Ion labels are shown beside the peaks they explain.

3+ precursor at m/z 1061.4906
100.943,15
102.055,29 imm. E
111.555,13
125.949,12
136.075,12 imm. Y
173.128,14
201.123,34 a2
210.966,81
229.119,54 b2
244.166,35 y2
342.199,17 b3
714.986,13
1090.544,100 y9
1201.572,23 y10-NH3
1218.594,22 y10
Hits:
* DLISSLMNSESAEEEETVQPEVTYEQPK | 0.60

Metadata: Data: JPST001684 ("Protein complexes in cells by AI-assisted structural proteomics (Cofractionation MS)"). Organism: Bacillus subtilis subsp. subtilis str. 168. Sample conditions: strain: 168. The proteins were cleaved with trypsin. MS/MS acquired on Q Exactive.